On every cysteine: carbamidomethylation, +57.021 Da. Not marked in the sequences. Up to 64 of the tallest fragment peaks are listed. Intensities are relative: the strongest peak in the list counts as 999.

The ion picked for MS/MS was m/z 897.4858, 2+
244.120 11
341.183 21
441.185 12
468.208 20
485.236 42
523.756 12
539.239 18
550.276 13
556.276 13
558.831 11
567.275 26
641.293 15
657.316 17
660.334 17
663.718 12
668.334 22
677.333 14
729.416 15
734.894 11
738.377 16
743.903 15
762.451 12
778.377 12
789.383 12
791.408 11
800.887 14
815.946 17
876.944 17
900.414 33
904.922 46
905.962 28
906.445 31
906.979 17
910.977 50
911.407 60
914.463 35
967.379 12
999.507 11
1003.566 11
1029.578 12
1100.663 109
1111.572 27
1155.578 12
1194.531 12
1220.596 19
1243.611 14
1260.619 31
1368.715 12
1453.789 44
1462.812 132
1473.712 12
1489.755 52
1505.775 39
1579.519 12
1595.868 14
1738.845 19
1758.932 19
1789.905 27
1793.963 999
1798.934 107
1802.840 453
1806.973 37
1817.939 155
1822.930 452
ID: TPAAPETSTAALPSAPALK (prob. 0.90)
PTMs: none; Chemical formula: C79H132N20O27; Monoisotopic mass: 1792.9571 Da; Mass error: -0.0 ppm; Intensity explained: 32%; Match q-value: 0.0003; Protein: Homeobox protein cut-like 1 (Cux1, P53564); Species: Mus musculus; Order not shown by the fragments: T1-P2, P5-E6, S8-L12, P13-K19
Fragment matches: 341.183 [b4], 567.275 [b6], 668.334 [b7], 1111.572 [b12], 1453.789 [y15], 1595.868 [y17], 1793.963 [precursor]

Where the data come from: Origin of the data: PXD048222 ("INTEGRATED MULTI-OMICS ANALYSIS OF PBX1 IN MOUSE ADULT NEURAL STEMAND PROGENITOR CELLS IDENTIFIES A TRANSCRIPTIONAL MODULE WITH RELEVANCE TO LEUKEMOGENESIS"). The sample under study is from Mus musculus. The peptides result from digestion with trypsin. What were the spectra measured on? timsTOF Pro 2. Fragment peaks have been charge-reduced to 1+ wherever their charge could be determined.